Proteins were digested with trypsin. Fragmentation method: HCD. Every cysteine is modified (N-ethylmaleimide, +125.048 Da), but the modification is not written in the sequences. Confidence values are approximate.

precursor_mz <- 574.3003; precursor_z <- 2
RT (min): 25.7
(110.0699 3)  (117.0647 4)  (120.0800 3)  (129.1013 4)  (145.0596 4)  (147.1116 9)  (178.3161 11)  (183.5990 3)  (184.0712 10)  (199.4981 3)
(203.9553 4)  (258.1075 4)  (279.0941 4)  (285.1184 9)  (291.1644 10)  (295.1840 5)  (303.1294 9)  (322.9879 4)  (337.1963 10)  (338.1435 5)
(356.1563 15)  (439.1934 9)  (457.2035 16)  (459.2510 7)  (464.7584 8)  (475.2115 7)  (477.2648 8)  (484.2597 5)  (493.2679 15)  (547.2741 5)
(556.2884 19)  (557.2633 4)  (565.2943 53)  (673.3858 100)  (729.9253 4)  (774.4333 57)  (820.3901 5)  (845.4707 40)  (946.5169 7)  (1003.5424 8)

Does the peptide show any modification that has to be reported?
No, none.

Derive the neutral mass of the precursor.
1146.586 Da. Working: subtract the proton mass 1.00728 from the m/z, then multiply by 2.

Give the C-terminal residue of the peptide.
K, that is, lysine.

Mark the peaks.
147.1116 (y1 +K), 291.1644 (y3 +GS), 477.2648 (y5 +SV), 673.3858 (y7 +PV), 337.1963 (y7²⁺), 774.4333 (y8 +T), 845.4707 (y9 +A), 946.5169 (y10 +T), 1003.5424 (y11 +G), 145.0596 (b2 +GS), 303.1294 (b4 +GT), 475.2115 (b6 +AT), 129.1013 (y1-H2O), 459.2510 (y5-H2O), 464.7584 (y10-H2O²⁺), 493.2679 (y11-H2O²⁺), 184.0712 (b3-H2O), 285.1184 (b4-H2O), 356.1563 (b5-H2O), 457.2035 (b6-H2O), 117.0647 (a2), 565.2943 (precursor-H2O²⁺)

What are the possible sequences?
#1 GSGTATPVSVGSK (almost certain, 99%)

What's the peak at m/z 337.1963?
Identity of m/z 337.1963: y7²⁺ - the last 7 residues (PVSVGSK), charge 2+.

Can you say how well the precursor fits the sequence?
theoretical_mz=574.3013; error=-1.8 ppm.

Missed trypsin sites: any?
The peptide contains none.